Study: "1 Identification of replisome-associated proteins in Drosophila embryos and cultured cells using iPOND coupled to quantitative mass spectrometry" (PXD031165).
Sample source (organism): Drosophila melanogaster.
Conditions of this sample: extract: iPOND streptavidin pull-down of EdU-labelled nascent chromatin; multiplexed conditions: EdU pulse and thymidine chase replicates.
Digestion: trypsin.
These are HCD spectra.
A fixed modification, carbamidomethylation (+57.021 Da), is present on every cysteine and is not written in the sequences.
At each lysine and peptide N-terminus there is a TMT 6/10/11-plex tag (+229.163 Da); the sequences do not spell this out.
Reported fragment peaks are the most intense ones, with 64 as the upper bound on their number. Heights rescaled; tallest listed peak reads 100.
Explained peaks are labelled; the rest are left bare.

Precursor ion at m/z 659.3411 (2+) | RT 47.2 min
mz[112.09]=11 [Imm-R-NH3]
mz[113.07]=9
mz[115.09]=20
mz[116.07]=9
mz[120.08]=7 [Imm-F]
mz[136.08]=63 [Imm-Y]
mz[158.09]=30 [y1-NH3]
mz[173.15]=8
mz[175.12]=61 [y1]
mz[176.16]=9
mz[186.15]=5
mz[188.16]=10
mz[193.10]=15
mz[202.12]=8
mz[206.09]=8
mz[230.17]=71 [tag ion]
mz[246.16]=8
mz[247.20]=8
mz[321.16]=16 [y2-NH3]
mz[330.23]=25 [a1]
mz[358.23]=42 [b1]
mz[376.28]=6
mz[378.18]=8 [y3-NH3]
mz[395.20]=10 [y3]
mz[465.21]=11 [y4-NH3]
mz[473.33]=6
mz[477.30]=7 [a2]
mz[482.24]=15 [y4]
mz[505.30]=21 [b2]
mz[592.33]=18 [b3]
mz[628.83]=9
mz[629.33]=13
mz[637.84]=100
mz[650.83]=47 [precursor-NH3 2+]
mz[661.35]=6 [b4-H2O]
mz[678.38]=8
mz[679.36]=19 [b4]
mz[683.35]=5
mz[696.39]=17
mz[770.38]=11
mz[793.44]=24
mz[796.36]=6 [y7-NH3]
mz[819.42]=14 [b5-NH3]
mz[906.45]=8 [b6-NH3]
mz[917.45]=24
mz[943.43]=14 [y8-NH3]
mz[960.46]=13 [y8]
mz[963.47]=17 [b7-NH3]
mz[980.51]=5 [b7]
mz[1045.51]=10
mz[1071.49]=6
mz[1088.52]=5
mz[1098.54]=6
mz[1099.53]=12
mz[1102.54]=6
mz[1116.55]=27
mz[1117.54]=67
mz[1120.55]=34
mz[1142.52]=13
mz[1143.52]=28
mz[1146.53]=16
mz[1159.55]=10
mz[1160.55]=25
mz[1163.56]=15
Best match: QFSSR[+0.9840]SGYR
Confidence: fairly confident, 90%
Modified residues: citrullination on R5 | Calculated monoisotopic mass: 1316.6676 Da | Cleavages seen: 8 of 8 | Species: Homo sapiens | Neutral mass: 1316.668 Da | Stretches of unproven order: none